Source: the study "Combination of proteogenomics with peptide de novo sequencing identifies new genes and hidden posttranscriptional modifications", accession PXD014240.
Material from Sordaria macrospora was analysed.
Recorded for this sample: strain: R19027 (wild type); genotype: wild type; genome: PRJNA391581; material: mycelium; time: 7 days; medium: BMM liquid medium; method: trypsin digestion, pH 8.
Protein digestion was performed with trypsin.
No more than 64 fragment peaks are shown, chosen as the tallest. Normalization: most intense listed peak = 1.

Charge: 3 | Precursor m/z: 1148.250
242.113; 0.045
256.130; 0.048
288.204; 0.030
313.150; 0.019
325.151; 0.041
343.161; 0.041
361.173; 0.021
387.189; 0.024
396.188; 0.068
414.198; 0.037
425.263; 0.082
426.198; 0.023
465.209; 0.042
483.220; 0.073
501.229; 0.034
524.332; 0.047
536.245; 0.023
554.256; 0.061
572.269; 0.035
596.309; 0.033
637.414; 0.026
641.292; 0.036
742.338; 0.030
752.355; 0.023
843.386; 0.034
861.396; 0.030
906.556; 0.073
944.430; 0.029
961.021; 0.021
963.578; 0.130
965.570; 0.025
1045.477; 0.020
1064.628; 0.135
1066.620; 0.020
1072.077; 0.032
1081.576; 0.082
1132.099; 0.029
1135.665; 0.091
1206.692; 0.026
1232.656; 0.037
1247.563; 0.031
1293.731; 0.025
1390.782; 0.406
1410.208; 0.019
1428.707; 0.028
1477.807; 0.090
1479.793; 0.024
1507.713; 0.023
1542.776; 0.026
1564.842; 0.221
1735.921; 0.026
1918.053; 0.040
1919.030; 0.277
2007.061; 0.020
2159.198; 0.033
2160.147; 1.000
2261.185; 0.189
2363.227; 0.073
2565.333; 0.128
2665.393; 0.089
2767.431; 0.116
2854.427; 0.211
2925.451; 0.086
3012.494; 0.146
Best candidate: TTASASASTTTTTTPGSPSGISSPSAATGPTALVHIR (prob. 0.99)
Modifications: none | Calculated monoisotopic mass: 3441.7223 Da | Share of listed intensity explained: 66% | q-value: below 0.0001 | Protein: Ubiquitin-like domain-containing protein (SMACR_02336, A0A8S8ZYD1) | Organism: Sordaria macrospora | Residues the ladder does not order: T1-S4, A5-T9, P15-S17, P18-I21, P30-A32, I36-R37
Matched peaks:
2160.147 y23
1390.782 y14
1919.030 y20
1564.842 y16
2261.185 y24
1064.628 y10
963.578 y9
1135.665 y11
1477.807 y15
2665.393 y28
425.263 y3
483.220 int PGSPSG
906.556 y8
256.130 b3-H2O
524.332 y4
242.113 int PGS
343.161 b4-H2O
414.198 b5-H2O
572.269 b7-H2O
501.229 b6-H2O
1072.077 y23-NH3 2+
288.204 y2
861.396 b10-H2O
637.414 y5
1206.692 y12
1293.731 y13
426.198 int PGSPS
361.173 b4